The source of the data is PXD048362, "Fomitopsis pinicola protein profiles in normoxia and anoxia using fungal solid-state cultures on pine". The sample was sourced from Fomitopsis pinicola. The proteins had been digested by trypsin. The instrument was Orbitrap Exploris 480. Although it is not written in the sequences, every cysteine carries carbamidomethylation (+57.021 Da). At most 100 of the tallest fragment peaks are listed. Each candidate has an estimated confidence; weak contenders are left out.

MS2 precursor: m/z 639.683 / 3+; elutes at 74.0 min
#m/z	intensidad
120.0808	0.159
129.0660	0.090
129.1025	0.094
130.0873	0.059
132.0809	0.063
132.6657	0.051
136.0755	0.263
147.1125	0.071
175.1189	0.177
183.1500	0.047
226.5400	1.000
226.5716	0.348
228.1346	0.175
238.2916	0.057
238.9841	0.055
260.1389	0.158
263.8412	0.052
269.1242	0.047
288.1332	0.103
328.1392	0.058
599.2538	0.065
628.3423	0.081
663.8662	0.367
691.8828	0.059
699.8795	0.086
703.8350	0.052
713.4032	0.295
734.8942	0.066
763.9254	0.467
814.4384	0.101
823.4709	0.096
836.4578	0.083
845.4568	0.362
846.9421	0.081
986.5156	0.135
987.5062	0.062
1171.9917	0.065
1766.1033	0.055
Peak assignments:
  175.1189 y1
  986.5156 y10
  628.3423 y12++
  663.8662 y13++
  713.4032 y14++
  763.9254 y15++
  845.4568 y16++
  228.1346 b3
  836.4578 y16-H2O++
  129.0660 internal AG
  120.0808 Imm-F
  136.0755 Imm-Y
Suggested sequence: GGLYTVALRPAGLFGPGDR (0.90)
Modified residues: none
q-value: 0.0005
Measured neutral mass: 1916.027 Da
Order not fixed by the main ion series: G1-L3, L8-R9, P10-D18